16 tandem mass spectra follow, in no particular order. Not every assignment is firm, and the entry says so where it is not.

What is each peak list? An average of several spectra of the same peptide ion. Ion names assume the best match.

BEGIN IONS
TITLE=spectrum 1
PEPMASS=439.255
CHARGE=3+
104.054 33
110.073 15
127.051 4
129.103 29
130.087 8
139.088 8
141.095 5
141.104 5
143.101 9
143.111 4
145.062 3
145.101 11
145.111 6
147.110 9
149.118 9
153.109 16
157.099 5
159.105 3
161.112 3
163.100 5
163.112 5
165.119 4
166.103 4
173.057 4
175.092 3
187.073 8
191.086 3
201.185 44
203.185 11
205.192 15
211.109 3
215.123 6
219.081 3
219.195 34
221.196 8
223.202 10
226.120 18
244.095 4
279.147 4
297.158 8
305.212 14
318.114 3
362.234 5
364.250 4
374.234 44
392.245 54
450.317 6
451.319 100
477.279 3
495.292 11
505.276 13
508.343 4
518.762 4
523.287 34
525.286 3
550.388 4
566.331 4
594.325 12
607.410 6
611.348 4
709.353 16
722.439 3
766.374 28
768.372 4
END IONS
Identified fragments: [(451.319, "y1"), (550.388, "y2"), (607.410, "y3"), (722.439, "y4"), (392.245, "b1"), (523.287, "b2"), (594.325, "b3"), (709.353, "b4"), (766.374, "b5"), (505.276, "b2-H2O"), (364.250, "a1"), (495.292, "a2"), (566.331, "a3"), (129.103, "GV-CO internal"), (145.062, "DG-CO internal"), (157.099, "GV internal"), (173.057, "DG internal"), (187.073, "AD internal"), (244.095, "ADG internal"), (318.114, "MAD internal"), (104.054, "imm M"), (305.212, "whole tag")]
Leading candidate: (itraq8)-SMADGVK(itraq8)
Confidence in the match: very strong, 99%
Close rivals: none found
Taxon: Escherichia coli

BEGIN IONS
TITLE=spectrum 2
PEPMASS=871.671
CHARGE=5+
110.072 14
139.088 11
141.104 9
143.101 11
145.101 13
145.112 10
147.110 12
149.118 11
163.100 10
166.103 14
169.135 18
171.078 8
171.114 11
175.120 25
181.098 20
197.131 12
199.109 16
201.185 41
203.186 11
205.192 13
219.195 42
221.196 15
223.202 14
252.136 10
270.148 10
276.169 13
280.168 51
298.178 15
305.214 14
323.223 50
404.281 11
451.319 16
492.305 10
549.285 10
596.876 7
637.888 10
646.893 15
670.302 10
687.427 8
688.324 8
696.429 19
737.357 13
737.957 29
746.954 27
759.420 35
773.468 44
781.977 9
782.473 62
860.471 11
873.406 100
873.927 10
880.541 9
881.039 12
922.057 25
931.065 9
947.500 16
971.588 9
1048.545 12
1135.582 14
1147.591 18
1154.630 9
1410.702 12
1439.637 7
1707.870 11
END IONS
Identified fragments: [(175.120, "y1"), (549.285, "y4"), (759.420, "y6"), (860.471, "y7"), (947.500, "y8"), (1048.545, "y9"), (1135.582, "y10"), (1410.702, "y13"), (1707.870, "y16"), (646.893, "b7 2+"), (696.429, "b8 2+"), (746.954, "b9 2+"), (782.473, "b10 2+"), (880.541, "b12 2+"), (931.065, "b13 2+"), (637.888, "b7-H2O 2+"), (687.427, "b8-H2O 2+"), (737.957, "b9-H2O 2+"), (773.468, "b10-H2O 2+"), (922.057, "b13-H2O 2+"), (971.588, "b14-H2O 2+"), (252.136, "TAP-H2O internal"), (270.148, "TAP internal"), (280.168, "PVT-H2O internal"), (298.178, "PVT internal"), (305.214, "whole tag"), (881.039, "b12 2+ iso1")]
Leading candidate: (itraq8)-NK(itraq8)PAATTVTAPVTVPTASTTEPTVSSTSTSTPISTWR
Confidence in the match: strong, 90%
Close rivals: none found

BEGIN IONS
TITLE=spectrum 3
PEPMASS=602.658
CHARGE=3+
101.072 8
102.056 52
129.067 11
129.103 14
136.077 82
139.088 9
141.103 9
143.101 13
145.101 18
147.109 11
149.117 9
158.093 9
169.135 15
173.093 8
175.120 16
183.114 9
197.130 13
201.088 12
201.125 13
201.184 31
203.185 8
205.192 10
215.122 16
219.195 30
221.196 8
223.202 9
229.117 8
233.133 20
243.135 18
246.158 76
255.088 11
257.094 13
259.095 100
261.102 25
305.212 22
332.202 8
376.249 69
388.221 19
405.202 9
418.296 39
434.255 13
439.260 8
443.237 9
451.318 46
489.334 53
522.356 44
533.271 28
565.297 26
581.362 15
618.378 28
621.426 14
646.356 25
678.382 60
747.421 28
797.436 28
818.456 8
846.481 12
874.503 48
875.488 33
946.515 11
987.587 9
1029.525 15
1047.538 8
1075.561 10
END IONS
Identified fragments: [(175.120, "y1"), (246.158, "y2"), (533.271, "y5"), (646.356, "y6"), (846.481, "y8"), (418.296, "b1"), (581.362, "b2"), (797.436, "b4"), (1047.538, "b6"), (158.093, "y1-NH3"), (1029.525, "b6-H2O"), (136.077, "imm Y"), (305.212, "whole tag")]
Leading candidate: (itraq8)-LYTDYSLLTADAR
Confidence in the match: very strong, 99%
Close rivals: none found
Taxon: Escherichia coli

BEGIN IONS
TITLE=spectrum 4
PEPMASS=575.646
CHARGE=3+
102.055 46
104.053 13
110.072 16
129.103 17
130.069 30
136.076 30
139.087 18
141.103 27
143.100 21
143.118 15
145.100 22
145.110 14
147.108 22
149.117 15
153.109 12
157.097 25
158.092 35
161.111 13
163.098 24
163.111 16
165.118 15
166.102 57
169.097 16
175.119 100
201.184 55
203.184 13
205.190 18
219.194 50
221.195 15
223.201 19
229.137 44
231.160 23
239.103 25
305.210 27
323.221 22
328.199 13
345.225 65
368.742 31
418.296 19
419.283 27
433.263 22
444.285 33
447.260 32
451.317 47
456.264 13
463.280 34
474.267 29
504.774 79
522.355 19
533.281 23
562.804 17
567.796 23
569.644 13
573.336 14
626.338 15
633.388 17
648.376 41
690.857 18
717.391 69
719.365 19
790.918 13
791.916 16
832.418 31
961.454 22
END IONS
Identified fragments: [(175.119, "y1"), (345.225, "y3"), (474.267, "y4"), (573.336, "y5"), (717.391, "y7"), (832.418, "y8"), (961.454, "y9"), (231.160, "b1 2+"), (447.260, "b5 2+"), (504.774, "b6 2+"), (533.281, "b7 2+"), (626.338, "b9 2+"), (690.857, "b10 2+"), (719.365, "b11 2+"), (158.092, "y1-NH3"), (328.199, "y3-NH3"), (456.264, "y4-H2O"), (648.376, "b3-NH3"), (567.796, "b8-H2O 2+"), (569.644, "parent-H2O 3+"), (102.055, "imm E"), (305.210, "whole tag")]
Leading candidate: (itraq8)-RFGVEDGSVEGLR
Confidence in the match: very strong, 99%
Close rivals: none found
Taxon: Escherichia coli

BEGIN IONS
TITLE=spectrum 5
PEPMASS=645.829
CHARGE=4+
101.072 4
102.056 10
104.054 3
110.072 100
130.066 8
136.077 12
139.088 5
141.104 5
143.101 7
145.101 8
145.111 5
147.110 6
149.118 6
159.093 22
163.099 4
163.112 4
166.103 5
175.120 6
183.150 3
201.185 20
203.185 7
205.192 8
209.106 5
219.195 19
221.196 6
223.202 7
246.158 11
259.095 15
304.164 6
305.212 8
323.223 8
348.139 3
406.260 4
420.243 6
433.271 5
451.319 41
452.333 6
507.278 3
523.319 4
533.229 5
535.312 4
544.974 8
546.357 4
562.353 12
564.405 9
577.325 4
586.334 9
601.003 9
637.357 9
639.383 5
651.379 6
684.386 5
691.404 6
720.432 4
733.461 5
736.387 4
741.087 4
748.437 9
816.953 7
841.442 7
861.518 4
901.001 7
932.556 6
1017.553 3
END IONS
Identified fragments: [(451.319, "y1"), (639.383, "y3"), (841.442, "y5"), (406.260, "b1"), (562.353, "b3"), (748.437, "b4"), (861.518, "b5"), (932.556, "b6"), (535.312, "b7 2+"), (736.387, "b10 2+"), (720.432, "a4"), (102.056, "imm E"), (104.054, "imm M"), (110.072, "imm H"), (159.093, "imm W"), (305.212, "whole tag")]
Leading candidate: (itraq8)-TVGWIAHWSEMHSDGMK(itraq8)
Confidence in the match: very strong, 99%
Close rivals: none found
Taxon: Escherichia coli

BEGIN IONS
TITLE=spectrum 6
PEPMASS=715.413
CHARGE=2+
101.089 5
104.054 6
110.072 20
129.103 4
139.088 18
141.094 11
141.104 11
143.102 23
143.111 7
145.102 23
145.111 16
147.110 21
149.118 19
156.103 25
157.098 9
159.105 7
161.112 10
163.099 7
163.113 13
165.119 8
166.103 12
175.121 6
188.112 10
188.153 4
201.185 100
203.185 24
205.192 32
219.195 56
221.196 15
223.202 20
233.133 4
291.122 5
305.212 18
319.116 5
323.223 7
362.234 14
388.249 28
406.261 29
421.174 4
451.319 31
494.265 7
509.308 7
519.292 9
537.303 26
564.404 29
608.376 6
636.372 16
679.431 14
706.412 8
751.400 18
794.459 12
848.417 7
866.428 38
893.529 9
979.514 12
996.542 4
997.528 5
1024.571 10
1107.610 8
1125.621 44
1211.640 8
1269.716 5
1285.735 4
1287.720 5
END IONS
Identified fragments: [(451.319, "y1"), (564.404, "y2"), (679.431, "y3"), (794.459, "y4"), (893.529, "y5"), (1024.571, "y6"), (406.261, "b1"), (537.303, "b2"), (636.372, "b3"), (751.400, "b4"), (866.428, "b5"), (979.514, "b6"), (519.292, "b2-H2O"), (848.417, "b5-H2O"), (509.308, "a2"), (608.376, "a3"), (706.412, "parent-H2O 2+"), (104.054, "imm M"), (305.212, "whole tag")]
Leading candidate: (itraq8)-TMVDDLK(itraq8)
Confidence in the match: very strong, 99%
Close rivals: none found
Taxon: Escherichia coli

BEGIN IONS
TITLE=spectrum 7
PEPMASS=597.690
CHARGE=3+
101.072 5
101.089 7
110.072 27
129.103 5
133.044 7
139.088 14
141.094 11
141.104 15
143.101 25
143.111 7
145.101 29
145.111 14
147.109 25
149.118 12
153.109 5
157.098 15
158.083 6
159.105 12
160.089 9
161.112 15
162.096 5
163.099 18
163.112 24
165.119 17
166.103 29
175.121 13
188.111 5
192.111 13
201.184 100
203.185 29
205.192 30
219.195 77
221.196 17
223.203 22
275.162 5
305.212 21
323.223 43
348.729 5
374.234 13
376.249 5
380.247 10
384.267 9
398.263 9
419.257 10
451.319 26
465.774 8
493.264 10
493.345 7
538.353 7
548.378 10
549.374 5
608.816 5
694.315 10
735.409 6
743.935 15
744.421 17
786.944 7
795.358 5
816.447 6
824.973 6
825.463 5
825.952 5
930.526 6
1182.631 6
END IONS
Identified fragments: [(451.319, "y1"), (549.374, "y4 2+"), (419.257, "b1"), (694.315, "b3"), (795.358, "b4"), (133.044, "imm C(cam)"), (305.212, "whole tag")]
Leading candidate: (itraq8)-NC(cam)DTIK(itraq8)K(itraq8)
Confidence in the match: strong, 90%
Close rivals: none found
Taxon: Escherichia coli

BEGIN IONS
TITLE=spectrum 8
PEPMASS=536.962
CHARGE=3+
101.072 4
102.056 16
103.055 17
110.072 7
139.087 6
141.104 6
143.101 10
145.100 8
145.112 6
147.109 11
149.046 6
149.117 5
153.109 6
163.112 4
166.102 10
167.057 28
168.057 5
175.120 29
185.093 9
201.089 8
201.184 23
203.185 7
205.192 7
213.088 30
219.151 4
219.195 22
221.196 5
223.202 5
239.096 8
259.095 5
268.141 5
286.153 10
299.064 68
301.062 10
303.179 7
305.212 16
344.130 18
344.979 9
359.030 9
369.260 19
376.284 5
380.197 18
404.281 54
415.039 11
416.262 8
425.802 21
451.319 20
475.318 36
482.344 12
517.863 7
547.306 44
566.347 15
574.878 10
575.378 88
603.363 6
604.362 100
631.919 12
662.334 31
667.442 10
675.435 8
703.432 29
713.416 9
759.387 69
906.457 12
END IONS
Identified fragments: [(175.120, "y1"), (303.179, "y2"), (416.262, "y3"), (547.306, "y4"), (662.334, "y5"), (759.387, "y6"), (380.197, "y6 2+"), (906.457, "y7"), (404.281, "b1"), (475.318, "b2"), (604.362, "b3"), (703.432, "b4"), (286.153, "y2-NH3"), (376.284, "a1"), (675.435, "a4"), (185.093, "PD-CO internal"), (201.089, "AE internal"), (213.088, "PD internal"), (344.130, "PDM internal"), (101.072, "imm Q"), (102.056, "imm E"), (305.212, "whole tag")]
Leading candidate: (itraq8)-VAEVFPDMIQR
Confidence in the match: very strong, 99%
Close rivals: none found
Taxon: Escherichia coli

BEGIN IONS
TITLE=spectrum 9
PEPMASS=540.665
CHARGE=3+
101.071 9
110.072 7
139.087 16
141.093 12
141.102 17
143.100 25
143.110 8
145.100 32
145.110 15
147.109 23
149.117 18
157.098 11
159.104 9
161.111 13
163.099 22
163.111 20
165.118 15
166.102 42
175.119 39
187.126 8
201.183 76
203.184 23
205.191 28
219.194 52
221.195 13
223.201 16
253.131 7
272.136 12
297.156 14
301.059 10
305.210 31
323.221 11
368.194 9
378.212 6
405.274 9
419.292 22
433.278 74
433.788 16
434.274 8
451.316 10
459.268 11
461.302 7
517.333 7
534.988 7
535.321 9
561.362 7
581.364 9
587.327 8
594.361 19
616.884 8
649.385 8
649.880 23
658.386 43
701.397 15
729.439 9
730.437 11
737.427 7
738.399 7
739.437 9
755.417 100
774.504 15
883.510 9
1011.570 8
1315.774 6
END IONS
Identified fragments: [(175.119, "y1"), (459.268, "y4"), (587.327, "y5"), (755.417, "y7"), (378.212, "y7 2+"), (594.361, "y8 2+"), (517.333, "b4 2+"), (581.364, "b5 2+"), (616.884, "b6 2+"), (272.136, "y2-NH3"), (405.274, "a1"), (534.988, "parent-NH3 3+"), (297.156, "PAQ internal"), (368.194, "PAQA internal"), (101.071, "imm Q"), (305.210, "whole tag"), (535.321, "parent-NH3 3+ iso1")]
Leading candidate: (itraq8)-QK(itraq8)PAQAVNR
Confidence in the match: very strong, 99%
Close rivals: none found
Taxon: Escherichia coli

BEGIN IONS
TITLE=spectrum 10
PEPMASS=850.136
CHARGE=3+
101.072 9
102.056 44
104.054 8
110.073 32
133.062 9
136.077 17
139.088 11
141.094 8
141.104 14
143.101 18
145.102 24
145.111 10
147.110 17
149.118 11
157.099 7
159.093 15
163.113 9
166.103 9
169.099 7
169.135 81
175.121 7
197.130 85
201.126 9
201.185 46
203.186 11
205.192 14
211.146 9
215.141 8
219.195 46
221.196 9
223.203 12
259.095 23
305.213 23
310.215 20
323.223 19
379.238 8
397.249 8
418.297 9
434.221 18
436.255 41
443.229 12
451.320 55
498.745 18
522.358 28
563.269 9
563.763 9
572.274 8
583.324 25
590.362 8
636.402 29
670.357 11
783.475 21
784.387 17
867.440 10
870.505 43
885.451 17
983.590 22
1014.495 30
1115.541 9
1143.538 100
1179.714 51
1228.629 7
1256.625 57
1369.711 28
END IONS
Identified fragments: [(451.320, "y1"), (522.358, "y2"), (636.402, "y3"), (783.475, "y4"), (870.505, "y5"), (983.590, "y6"), (1179.714, "y8"), (590.362, "y8 2+"), (436.255, "b1"), (583.324, "b2"), (670.357, "b3"), (885.451, "b5"), (1014.495, "b6"), (1143.538, "b7"), (1256.625, "b8"), (1369.711, "b9"), (867.440, "b5-H2O"), (1115.541, "a7"), (1228.629, "a8"), (169.135, "PV-CO internal"), (197.130, "PV internal"), (201.126, "IS internal"), (211.146, "LP internal"), (259.095, "EE internal"), (310.215, "LPV internal"), (397.249, "PVIS internal"), (102.056, "imm E"), (104.054, "imm M"), (305.213, "whole tag")]
Leading candidate: (itraq8)-MFSNTEELLPVISFNAK(itraq8)
Confidence in the match: very strong, 99%
Close rivals: none found
Taxon: Escherichia coli

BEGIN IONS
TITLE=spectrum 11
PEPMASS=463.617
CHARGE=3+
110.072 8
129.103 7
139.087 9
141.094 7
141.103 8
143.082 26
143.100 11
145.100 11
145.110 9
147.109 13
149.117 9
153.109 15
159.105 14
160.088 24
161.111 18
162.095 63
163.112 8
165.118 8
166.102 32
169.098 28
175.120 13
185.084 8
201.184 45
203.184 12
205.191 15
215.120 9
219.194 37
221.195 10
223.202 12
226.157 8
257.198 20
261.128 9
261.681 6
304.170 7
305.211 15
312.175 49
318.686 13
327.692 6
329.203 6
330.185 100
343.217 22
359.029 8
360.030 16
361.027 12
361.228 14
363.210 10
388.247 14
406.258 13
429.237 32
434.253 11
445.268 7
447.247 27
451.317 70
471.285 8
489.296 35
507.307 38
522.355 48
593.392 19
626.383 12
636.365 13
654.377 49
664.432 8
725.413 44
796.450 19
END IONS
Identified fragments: [(451.317, "y1"), (522.355, "y2"), (261.681, "y2 2+"), (593.392, "y3"), (664.432, "y4"), (406.258, "b1"), (507.307, "b2"), (654.377, "b3"), (725.413, "b4"), (796.450, "b5"), (489.296, "b2-H2O"), (636.365, "b3-H2O"), (626.383, "a3"), (305.211, "whole tag")]
Leading candidate: (itraq8)-TTFAAAAK(itraq8)
Confidence in the match: very strong, 99%
Close rivals: none found
Taxon: Escherichia coli

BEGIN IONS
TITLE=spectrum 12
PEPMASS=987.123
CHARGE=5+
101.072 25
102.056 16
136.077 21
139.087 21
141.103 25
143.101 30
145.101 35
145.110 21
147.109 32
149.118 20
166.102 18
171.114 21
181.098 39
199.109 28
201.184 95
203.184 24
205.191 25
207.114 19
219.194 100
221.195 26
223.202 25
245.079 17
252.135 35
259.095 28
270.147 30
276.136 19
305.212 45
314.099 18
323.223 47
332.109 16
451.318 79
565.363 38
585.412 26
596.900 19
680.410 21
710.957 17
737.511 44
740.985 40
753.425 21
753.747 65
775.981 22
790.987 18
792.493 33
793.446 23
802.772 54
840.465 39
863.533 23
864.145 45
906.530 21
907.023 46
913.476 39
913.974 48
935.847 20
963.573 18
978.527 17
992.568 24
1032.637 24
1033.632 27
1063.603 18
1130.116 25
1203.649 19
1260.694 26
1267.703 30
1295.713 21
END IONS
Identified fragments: [(451.318, "y1"), (565.363, "y2"), (792.493, "y4"), (863.533, "y5"), (992.568, "y6"), (1063.603, "y7"), (1267.703, "y9"), (737.511, "b1"), (585.412, "b2 2+"), (740.985, "b5 2+"), (1130.116, "b11 2+"), (753.747, "b11 3+"), (1203.649, "b12 2+"), (802.772, "b12 3+"), (840.465, "b13 3+"), (1295.713, "b14 2+"), (864.145, "b14 3+"), (978.527, "b17 3+"), (775.981, "b6-NH3 2+"), (252.135, "PTA-H2O internal"), (270.147, "PTA internal"), (276.136, "GFA internal"), (314.099, "DES-H2O internal"), (332.109, "DES internal"), (102.056, "imm E"), (305.212, "whole tag")]
Leading candidate: (itraq8)-K(itraq8)K(itraq8)PVN(deam)SWTC(cam)EDFLAVDESFQ(deam)PTAVGFAEALNNK(itraq8)
Confidence in the match: weak, 60%
Close rivals: (itraq8)-K(itraq8)K(itraq8)PVN(deam)SWTC(cam)EDFLAVDESFQPTAVGFAEALN(deam)NK(itraq8) (very weak, 30%)
The peaks do not settle the modification site.
Taxon: Escherichia coli

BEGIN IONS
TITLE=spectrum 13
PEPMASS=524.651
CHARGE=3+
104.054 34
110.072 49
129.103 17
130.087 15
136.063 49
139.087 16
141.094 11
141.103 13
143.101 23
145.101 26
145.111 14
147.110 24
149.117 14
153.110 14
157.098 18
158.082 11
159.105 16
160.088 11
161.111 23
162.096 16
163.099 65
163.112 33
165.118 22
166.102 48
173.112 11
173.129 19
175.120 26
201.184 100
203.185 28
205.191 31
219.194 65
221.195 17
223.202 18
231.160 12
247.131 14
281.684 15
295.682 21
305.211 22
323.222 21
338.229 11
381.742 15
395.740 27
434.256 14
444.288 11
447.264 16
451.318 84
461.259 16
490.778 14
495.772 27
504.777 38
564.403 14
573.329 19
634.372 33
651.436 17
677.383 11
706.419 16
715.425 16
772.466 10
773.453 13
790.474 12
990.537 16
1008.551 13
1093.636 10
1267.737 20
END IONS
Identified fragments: [(451.318, "y1"), (564.403, "y2"), (651.436, "y3"), (231.160, "b1 2+"), (295.682, "b2 2+"), (790.474, "b4"), (395.740, "b4 2+"), (461.259, "b5 2+"), (1008.551, "b6"), (504.777, "b6 2+"), (573.329, "b2-NH3"), (772.466, "b4-H2O"), (773.453, "b4-NH3"), (990.537, "b6-H2O"), (495.772, "b6-H2O 2+"), (104.054, "imm M"), (305.211, "whole tag")]
Leading candidate: (itraq8)-REISMSIK(itraq8)
Confidence in the match: very strong, 99%
Close rivals: none found
Taxon: Escherichia coli

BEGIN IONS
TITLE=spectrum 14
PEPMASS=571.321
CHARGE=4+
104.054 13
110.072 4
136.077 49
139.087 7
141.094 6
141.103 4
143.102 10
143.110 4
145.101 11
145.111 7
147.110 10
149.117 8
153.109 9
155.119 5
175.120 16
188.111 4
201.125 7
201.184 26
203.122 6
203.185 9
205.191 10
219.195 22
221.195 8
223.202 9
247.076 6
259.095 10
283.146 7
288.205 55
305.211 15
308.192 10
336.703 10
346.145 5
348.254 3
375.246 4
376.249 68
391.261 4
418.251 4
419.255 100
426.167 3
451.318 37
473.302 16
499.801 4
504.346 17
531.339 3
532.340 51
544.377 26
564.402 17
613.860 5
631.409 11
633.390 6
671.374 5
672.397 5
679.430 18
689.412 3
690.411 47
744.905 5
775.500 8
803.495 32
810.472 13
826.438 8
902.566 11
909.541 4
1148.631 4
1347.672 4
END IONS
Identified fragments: [(175.120, "y1"), (288.205, "y2"), (499.801, "y5 2+"), (613.860, "y7 2+"), (671.374, "y8 2+"), (744.905, "y9 2+"), (826.438, "y10 2+"), (419.255, "b1"), (532.340, "b2"), (631.409, "b3"), (391.261, "a1"), (504.346, "a2"), (426.167, "YFD internal"), (136.077, "imm Y"), (305.211, "whole tag")]
Leading candidate: (itraq8)-NIVYFDLDK(itraq8)YDIR
Confidence in the match: very strong, 99%
Close rivals: none found
Taxon: Escherichia coli

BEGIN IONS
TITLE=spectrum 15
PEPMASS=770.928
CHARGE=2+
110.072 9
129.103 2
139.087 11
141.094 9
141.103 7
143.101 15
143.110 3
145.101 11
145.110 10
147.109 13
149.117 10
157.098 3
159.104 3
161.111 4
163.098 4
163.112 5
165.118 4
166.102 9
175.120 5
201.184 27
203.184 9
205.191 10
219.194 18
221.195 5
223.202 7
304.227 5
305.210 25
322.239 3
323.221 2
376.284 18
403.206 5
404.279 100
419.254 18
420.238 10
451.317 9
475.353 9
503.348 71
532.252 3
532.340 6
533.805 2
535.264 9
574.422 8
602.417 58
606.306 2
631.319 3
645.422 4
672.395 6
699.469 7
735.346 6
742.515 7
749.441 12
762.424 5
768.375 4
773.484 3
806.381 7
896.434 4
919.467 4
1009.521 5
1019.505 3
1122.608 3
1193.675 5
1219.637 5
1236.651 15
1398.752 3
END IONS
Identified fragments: [(175.120, "y1"), (403.206, "y3"), (532.252, "y4"), (631.319, "y5"), (768.375, "y6"), (896.434, "y7"), (1009.521, "y8"), (1122.608, "y9"), (419.254, "b1"), (532.340, "b2"), (645.422, "b3"), (773.484, "b4"), (762.424, "parent-NH3 2+"), (110.072, "imm H"), (305.210, "whole tag")]
Leading candidate: (itraq8)-NIIQHVENNR
Confidence in the match: strong, 90%
Close rivals: none found
Taxon: Escherichia coli

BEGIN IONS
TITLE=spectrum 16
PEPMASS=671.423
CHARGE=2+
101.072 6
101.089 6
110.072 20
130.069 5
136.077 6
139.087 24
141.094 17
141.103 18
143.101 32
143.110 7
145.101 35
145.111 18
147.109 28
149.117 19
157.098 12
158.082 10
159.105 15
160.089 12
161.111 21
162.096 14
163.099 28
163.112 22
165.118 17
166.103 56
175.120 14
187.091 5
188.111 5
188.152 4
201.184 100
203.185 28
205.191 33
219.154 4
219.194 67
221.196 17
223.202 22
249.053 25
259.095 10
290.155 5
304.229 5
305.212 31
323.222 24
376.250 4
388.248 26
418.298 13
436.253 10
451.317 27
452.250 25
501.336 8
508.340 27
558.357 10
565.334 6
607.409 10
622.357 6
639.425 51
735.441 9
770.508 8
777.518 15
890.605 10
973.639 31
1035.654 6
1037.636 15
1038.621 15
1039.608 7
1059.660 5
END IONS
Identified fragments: [(451.317, "y1"), (508.340, "y2"), (607.409, "y3"), (777.518, "y5"), (890.605, "y6"), (452.250, "b1"), (565.334, "b2"), (622.357, "b3"), (735.441, "b4"), (501.336, "b2-CH4SO"), (558.357, "b3-CH4SO"), (770.508, "b5-CH4SO"), (639.425, "parent-CH4SO 2+"), (305.212, "whole tag")]
Leading candidate: (itraq8)-M(ox)IGLVGK(itraq8)
Confidence in the match: strong, 90%
Close rivals: none found
Taxon: Escherichia coli

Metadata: The sample comes from Escherichia coli. Fragmentation method: HCD.